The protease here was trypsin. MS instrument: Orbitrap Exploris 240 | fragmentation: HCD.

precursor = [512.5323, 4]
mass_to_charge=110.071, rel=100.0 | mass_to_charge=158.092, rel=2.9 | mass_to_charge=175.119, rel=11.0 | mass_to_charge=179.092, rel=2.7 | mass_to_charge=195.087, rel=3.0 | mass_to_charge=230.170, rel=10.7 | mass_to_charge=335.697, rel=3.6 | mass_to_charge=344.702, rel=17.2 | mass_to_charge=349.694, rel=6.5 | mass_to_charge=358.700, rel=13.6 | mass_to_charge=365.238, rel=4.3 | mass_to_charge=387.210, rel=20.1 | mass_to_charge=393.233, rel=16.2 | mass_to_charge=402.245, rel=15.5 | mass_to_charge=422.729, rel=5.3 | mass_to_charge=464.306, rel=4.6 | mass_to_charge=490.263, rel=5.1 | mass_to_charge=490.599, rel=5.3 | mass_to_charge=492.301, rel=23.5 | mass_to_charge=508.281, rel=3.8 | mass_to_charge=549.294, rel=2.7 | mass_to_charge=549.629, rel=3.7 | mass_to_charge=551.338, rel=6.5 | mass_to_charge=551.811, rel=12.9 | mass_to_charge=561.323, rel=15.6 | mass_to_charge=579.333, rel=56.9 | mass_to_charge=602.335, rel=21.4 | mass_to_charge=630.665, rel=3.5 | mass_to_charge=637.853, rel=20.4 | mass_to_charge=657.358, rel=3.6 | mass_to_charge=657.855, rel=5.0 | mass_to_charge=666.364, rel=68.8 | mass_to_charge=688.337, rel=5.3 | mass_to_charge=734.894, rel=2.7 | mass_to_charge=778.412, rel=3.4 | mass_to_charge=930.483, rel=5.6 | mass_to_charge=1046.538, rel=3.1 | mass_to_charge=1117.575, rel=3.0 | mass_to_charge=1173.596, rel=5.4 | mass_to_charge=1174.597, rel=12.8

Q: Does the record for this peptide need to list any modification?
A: Modified: yes (a TMT 6/10/11-plex tag on the N-terminus and a TMT 6/10/11-plex tag on K9).

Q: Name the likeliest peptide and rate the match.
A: (+229.16)-YVSHGATGK(+229.16)GNDQVR (prob. 0.99)

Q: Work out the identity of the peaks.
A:
imm H: 110.07
y1-NH3: 158.09
y1: 175.12
int(HG): 195.09
tag ion: 230.17
b4-H2O++: 349.69
b4++: 358.70
a1: 365.24
b5++: 387.21
b1: 393.23
y3: 402.25
b6++: 422.73
a2: 464.31
y12+++: 490.26
y12+++ isotope: 490.60
b2: 492.30
b12+++: 549.29
b12+++ isotope: 549.63
a3: 551.34
y8++: 551.81
b3-H2O: 561.32
b3: 579.33
y9++: 602.34
y10++: 637.85
y11-H2O++: 657.36
y11-NH3++: 657.86
y11++: 666.36
y6: 688.34
y12++: 734.89
y13++: 778.41